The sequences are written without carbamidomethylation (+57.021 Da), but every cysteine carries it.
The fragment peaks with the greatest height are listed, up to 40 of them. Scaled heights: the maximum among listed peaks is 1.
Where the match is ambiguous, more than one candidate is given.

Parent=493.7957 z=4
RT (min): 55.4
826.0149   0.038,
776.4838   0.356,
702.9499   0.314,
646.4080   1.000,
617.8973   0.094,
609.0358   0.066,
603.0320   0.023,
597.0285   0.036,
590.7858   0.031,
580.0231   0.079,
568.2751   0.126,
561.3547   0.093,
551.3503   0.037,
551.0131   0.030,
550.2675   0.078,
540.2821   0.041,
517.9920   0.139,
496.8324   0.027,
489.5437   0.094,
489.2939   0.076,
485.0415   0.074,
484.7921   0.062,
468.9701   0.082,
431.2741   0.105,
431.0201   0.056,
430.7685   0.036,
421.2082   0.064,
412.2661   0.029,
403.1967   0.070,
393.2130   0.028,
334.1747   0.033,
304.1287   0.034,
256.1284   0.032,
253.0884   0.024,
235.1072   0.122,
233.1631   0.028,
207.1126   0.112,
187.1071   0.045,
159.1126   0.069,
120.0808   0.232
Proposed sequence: FSSVFLGLEHLQLLKIK
Estimated confidence: 99%
Modifications: none
Elemental formula: C95H154N22O23
Mass error: -1.0 ppm
Bond coverage: 9 of 16
Precursor neutral mass: 1971.154 Da
Order not shown by the fragments: H10-K17
Identified fragments: 120.08 (Imm-F) | 159.11 (int. SV-CO) | 187.11 (int. SV) | 207.11 (a2) | 235.11 (b2) | 304.13 (b3-H2O) | 334.17 (int. SVF) | 393.21 (a4) | 403.20 (b4-H2O) | 412.27 (y10³⁺) | 421.21 (b4) | 431.27 (y11³⁺) | 468.97 (y12³⁺) | 489.29 (precursor-H2O⁴⁺) | 489.54 (precursor-NH3⁴⁺) | 496.83 (y8²⁺) | 517.99 (y13³⁺) | 540.28 (a5) | 550.27 (b5-H2O) | 551.01 (y14³⁺) | 551.35 (y14³⁺ M+1) | 561.35 (y9²⁺) | 568.28 (b5) | 580.02 (y15³⁺) | 609.04 (y16³⁺) | 617.90 (y10²⁺) | 646.41 (y11²⁺) | 702.95 (y12²⁺) | 776.48 (y13²⁺) | 826.01 (y14²⁺)

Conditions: Conditions of this sample: run type: standard. The fragments were produced by HCD. The sample consists of synthetic peptides.